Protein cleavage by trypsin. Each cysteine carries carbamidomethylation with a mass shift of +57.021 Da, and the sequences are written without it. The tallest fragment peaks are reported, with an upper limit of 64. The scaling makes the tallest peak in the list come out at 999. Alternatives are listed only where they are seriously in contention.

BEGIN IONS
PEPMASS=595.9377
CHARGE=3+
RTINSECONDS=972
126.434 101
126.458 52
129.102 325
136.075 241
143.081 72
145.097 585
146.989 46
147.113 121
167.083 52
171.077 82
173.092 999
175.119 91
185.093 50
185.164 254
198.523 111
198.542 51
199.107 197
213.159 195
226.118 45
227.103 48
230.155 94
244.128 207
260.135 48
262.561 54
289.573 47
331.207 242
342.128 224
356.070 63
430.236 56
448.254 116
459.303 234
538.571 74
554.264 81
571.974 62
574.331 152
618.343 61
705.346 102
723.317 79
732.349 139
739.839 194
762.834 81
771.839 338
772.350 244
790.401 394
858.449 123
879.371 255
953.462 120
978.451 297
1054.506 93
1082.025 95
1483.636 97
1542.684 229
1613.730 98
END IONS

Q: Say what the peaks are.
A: b2 173.092; a2 145.097; y7 790.401; y13 2+ 771.839; y3 331.207; imm Y 136.075; y4 459.303; y13 1542.684; PN(deam)E internal 342.128; b3 244.128; y13-CH4SO 2+ 739.839; y5 574.331; y8 953.462; y14 1613.730; y4 2+ 230.155; y9 1054.506; y1 175.119; y13-H2O 2+ 762.834; y12 2+ 723.317; y14 3+ 538.571; AA internal 143.081; b3-H2O 226.118

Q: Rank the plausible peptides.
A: TAAPN(deam)EM(ox)TYTDDKGVR [95%]